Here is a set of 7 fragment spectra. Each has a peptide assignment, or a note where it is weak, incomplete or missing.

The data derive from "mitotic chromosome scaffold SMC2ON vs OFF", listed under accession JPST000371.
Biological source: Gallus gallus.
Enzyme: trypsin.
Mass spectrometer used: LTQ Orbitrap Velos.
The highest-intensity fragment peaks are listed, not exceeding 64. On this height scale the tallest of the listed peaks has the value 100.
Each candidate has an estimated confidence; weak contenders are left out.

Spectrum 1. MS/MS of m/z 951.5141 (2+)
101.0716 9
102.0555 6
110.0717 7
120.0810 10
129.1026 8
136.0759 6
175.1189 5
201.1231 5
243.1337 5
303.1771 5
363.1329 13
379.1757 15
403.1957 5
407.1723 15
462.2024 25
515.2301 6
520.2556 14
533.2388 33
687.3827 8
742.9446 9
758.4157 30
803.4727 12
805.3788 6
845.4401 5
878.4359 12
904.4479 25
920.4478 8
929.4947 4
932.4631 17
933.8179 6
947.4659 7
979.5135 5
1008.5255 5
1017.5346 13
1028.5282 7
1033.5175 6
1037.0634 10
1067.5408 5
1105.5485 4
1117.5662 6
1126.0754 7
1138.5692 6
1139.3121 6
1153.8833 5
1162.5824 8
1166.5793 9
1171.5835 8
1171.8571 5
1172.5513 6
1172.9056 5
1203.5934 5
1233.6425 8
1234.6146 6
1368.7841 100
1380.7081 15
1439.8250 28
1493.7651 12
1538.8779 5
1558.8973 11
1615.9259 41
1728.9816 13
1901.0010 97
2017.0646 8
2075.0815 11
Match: M[+15.9949]SQVAPSLSALIGEVVGAR via the M+1 peak (confidence 90%)
Peak labels: {"175.1189": "y_1", "303.1771": "y_3", "687.3827": "y_7", "1368.7841": "y_14", "1439.8250": "y_15", "1538.8779": "y_16", "363.1329": "b_3", "462.2024": "b_4", "533.2388": "b_5", "515.2301": "b_5-H2O", "101.0716": "imm. Q", "102.0555": "imm. E"}

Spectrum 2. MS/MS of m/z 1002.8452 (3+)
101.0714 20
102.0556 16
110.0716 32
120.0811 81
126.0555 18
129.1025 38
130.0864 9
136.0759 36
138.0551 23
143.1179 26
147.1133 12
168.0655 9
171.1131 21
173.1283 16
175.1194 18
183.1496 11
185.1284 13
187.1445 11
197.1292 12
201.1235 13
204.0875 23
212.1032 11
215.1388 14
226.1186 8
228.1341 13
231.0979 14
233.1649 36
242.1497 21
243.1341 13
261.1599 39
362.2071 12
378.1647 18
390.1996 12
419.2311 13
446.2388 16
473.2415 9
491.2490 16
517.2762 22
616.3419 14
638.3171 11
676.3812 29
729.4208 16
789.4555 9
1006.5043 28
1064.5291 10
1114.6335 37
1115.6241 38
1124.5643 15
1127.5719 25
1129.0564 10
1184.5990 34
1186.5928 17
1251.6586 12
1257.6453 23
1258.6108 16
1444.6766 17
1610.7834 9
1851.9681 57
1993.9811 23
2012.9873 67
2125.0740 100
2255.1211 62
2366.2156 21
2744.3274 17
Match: LFTEFLELC[+57.0215]GALTEEHPEVLPFLSGR via the M+2 peak (confidence 90%)
Peak labels: {"175.1194": "y_1", "676.3812": "y_6", "789.4555": "y_7", "1114.6335": "y_10", "1851.9681": "y_17", "1006.5043": "y_18^2+", "2125.0740": "y_19", "1127.5719": "y_20^2+", "1257.6453": "y_22^2+", "2744.3274": "y_24", "261.1599": "b_2", "362.2071": "b_3", "491.2490": "b_4", "638.3171": "b_5", "1993.9811": "y_18-H2O", "473.2415": "b_4-H2O", "233.1649": "a_2", "173.1283": "int. LS-CO", "185.1284": "int. AL", "187.1445": "int. LT-CO", "197.1292": "int. LT-H2O", "201.1235": "int. LS", "215.1388": "int. LT", "231.0979": "int. TE", "242.1497": "int. GAL", "243.1341": "int. LE", "378.1647": "int. FTE", "102.0556": "imm. E", "110.0716": "imm. H", "120.0811": "imm. F"}

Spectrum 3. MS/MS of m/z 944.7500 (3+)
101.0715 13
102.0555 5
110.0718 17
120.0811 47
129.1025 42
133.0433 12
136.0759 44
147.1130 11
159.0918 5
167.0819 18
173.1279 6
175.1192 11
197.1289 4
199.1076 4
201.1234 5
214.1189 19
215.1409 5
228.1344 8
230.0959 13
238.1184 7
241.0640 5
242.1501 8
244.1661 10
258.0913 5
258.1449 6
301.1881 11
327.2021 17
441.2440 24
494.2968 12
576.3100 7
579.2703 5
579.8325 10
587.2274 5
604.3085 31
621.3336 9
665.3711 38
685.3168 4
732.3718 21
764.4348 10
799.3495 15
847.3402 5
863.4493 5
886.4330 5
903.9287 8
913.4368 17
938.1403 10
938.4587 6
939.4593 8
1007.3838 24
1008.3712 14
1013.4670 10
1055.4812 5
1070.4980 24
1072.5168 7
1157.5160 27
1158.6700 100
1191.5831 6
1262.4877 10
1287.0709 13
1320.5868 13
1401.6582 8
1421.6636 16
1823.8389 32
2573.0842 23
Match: C[+57.0215]PPSSESFDPSAFTYSGTLNC[+57.0215]SHGPK via the M+2 peak (confidence 90%)
Peak labels: {"147.1130": "y_1", "244.1661": "y_2", "301.1881": "y_3", "685.3168": "y_6", "799.3495": "y_7", "1013.4670": "y_9", "1070.4980": "y_10", "1157.5160": "y_11", "579.2703": "y_11^2+", "1320.5868": "y_12", "1421.6636": "y_13", "1823.8389": "y_17", "2573.0842": "y_24", "1287.0709": "y_24^2+", "258.0913": "b_2", "1007.3838": "b_9", "1262.4877": "b_12", "129.1025": "y_1-H2O", "133.0433": "a_1", "230.0959": "a_2", "197.1289": "int. TL-H2O", "215.1409": "int. TL", "228.1344": "int. LN", "102.0555": "imm. E", "110.0718": "imm. H", "120.0811": "imm. F", "136.0759": "imm. Y"}

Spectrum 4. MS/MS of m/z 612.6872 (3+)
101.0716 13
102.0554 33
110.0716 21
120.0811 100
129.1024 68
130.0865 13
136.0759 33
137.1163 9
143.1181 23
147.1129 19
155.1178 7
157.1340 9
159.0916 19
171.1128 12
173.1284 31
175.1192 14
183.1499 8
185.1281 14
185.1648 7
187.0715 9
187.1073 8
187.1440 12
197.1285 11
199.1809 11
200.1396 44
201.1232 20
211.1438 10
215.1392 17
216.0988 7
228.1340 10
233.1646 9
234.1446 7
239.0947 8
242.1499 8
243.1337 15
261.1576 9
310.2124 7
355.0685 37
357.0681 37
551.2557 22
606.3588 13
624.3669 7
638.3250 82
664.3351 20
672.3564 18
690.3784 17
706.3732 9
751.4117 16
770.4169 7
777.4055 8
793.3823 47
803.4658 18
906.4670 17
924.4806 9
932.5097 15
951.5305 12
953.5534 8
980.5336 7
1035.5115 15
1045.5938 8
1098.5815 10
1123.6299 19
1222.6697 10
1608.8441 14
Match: EGKPLVLFSLLPHEQK via the M+1 peak (confidence 90%)
Peak labels: {"147.1129": "y_1", "638.3250": "y_5", "751.4117": "y_6", "951.5305": "y_8", "1098.5815": "y_9", "187.0715": "b_2", "624.3669": "b_6", "129.1024": "y_1-H2O", "130.0865": "y_1-NH3", "953.5534": "b_9-H2O", "102.0554": "a_1", "606.3588": "precursor-H2O^3+", "310.2124": "int. PLV", "101.0716": "imm. Q", "110.0716": "imm. H", "120.0811": "imm. F"}

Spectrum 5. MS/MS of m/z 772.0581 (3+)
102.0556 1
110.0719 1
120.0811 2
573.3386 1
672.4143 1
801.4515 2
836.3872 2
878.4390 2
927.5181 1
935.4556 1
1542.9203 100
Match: FVLDHEESLSENLEVFLQR[+10.0083] (confidence 60%)
Peak labels: {"573.3386": "y_4", "672.4143": "y_5", "801.4515": "y_6", "102.0556": "imm. E", "110.0719": "imm. H", "120.0811": "imm. F"}

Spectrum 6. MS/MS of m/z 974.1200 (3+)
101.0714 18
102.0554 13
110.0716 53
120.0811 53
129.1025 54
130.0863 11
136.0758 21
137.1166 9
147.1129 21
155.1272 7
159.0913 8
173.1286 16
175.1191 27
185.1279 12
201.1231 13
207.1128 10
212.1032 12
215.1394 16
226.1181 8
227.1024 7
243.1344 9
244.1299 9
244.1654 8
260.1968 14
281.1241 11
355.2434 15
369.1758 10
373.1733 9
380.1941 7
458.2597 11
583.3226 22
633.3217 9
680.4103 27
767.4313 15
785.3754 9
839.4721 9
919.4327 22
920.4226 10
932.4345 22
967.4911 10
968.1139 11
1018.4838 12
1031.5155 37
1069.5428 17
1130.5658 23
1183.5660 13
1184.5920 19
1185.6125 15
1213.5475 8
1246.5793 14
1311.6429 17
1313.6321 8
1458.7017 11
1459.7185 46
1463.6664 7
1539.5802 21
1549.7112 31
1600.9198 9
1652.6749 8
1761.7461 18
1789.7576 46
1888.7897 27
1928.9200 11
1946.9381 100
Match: FSGDLDDQTC[+57.0215]REDLHVVFSDHGEIK via the M+1 peak (confidence 90%)
Peak labels: {"147.1129": "y_1", "260.1968": "y_2", "583.3226": "y_5", "785.3754": "y_7", "932.4345": "y_8", "1031.5155": "y_9", "1130.5658": "y_10", "1539.5802": "b_13", "1652.6749": "b_14", "1789.7576": "b_15", "1888.7897": "b_16", "129.1025": "y_1-H2O", "130.0863": "y_1-NH3", "207.1128": "a_2", "1761.7461": "a_15", "968.1139": "precursor-NH3^3+", "373.1733": "int. SGDL", "101.0714": "imm. Q", "102.0554": "imm. E", "110.0716": "imm. H", "120.0811": "imm. F"}

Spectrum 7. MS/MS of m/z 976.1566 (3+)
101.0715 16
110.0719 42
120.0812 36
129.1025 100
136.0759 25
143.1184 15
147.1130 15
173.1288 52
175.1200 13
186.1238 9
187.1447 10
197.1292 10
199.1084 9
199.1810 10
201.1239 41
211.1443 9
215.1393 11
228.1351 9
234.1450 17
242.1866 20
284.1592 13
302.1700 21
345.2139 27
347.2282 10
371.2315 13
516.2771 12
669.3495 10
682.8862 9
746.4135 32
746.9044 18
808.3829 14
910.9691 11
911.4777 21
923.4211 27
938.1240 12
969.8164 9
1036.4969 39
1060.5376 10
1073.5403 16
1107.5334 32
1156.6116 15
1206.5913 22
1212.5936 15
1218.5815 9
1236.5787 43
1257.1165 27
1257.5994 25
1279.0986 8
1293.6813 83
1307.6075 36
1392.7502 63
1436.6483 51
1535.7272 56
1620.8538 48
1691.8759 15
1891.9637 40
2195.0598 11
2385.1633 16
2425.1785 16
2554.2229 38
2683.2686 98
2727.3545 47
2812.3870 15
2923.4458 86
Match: LKEMDLTQYIIRGDDEEWNEVLSK via the M+2 peak (confidence 70%)
Peak labels: {"147.1130": "y_1", "234.1450": "y_2", "347.2282": "y_3", "2195.0598": "y_18", "2554.2229": "y_21", "2683.2686": "y_22", "242.1866": "b_2", "371.2315": "b_3", "129.1025": "y_1-H2O", "215.1393": "y_4-NH3^2+", "969.8164": "precursor-NH3^3+", "101.0715": "imm. Q", "136.0759": "imm. Y"}